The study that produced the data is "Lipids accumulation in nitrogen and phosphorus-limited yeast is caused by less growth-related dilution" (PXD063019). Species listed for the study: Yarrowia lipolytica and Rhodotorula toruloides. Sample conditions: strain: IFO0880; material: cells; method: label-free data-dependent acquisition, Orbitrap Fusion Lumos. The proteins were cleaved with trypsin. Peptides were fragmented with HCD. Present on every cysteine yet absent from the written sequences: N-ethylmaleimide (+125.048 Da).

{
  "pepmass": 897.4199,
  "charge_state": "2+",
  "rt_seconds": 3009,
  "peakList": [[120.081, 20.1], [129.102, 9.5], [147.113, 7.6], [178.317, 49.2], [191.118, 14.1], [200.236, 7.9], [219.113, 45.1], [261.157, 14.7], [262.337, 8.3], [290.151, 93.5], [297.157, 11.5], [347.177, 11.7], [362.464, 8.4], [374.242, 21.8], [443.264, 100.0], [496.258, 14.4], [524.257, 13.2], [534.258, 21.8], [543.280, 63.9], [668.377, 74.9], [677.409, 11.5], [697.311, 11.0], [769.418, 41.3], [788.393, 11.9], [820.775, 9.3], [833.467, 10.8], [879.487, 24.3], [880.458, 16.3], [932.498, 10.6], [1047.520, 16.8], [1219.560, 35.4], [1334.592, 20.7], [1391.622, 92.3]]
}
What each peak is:
mz,ion
120.081,immonium F
129.102,y1-H2O
147.113,y1
191.118,a2
219.113,b2
290.151,b3
297.157,int(QPA)
443.264,y4
524.257,y9(2+)
668.377,y6
769.418,y7
932.498,y8
1047.520,y9
1219.560,y11
1334.592,y12
1391.622,y13
Top candidate: FAALGDGDDYTPQPAQK - secure
Calculated monoisotopic mass: 1792.8268 Da
Share of listed intensity explained: 66%
Measured neutral mass: 1792.825 Da
Cleavage: one end was not made by the enzyme